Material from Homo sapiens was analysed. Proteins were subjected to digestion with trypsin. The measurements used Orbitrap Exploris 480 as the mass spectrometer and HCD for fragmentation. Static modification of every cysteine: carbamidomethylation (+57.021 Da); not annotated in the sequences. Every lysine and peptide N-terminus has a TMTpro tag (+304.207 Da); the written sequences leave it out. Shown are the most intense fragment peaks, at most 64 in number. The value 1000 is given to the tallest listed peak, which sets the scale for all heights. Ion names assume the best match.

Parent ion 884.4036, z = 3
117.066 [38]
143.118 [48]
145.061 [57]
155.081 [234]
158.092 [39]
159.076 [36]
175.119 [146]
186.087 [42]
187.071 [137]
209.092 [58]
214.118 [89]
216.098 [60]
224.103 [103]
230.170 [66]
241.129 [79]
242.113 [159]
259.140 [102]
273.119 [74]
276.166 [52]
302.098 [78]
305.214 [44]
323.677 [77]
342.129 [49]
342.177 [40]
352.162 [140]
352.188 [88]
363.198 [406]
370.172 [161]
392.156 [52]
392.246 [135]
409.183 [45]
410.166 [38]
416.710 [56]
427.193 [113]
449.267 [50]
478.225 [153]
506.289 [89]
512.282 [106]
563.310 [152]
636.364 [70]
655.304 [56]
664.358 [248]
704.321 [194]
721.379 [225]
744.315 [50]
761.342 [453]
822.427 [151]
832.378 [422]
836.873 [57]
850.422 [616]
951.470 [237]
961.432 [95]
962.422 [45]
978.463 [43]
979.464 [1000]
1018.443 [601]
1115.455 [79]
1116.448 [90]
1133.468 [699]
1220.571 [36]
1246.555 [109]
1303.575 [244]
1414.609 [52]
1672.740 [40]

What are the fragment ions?
| m/z | ion |
|---|---|
| 175.119 | y1 +R |
| 276.166 | y2 +T |
| 363.198 | y3 +S |
| 478.225 | y4 +D |
| 704.321 | y6 +PE |
| 761.342 | y7 +G |
| 832.378 | y8 +A |
| 1018.443 | y10 +GE |
| 1133.468 | y11 +N[+0.9840] |
| 1246.555 | y12 +L |
| 1303.575 | y13 +G |
| 1672.740 | y17 |
| 836.873 | y17^2 |
| 392.246 | b1 +S |
| 449.267 | b2 +G |
| 506.289 | b3 +G |
| 563.310 | b4 +G |
| 664.358 | b5 +T |
| 721.379 | b6 +G |
| 850.422 | b7 +E |
| 979.464 | b8 +E |
| 1220.571 | b11 +PGS |
| 158.092 | y1-17 |
| 259.140 | y2-17 |
| 744.315 | y7-17 |
| 1115.455 | y11-18 |
| 1116.448 | y11-17 |
| 1414.609 | y14-17 |
| 636.364 | a5 |
| 822.427 | a7 |
| 951.470 | a8 |
| 117.066 | internal-GS-28 |
| 145.061 | internal-GS |
| 155.081 | internal-PG |
| 159.076 | internal-GT |
| 186.087 | internal-QG |
| 187.071 | internal-GE |
| 216.098 | internal-SQ |
| 224.103 | internal-PGS-18 |
| 242.113 | internal-PGS |
| 273.119 | internal-GSQ |
| 302.098 | internal-N[+0.9840]GE |
| 342.129 | internal-PED |
| 370.172 | internal-PGSQ |
| 427.193 | internal-PGSQG |
| 305.214 | tag ion |

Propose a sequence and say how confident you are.
- SGGGTGEEPGSQGLN[+0.9840]GEAGPEDSTR (99%)

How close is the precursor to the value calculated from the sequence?
The m/z calculates to 884.4044, so the error is -1.0 ppm.

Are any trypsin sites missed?
It has none.

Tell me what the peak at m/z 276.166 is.
The ion observed at m/z 276.166 is y2. It represents the last 2 residues (TR), charge 1+.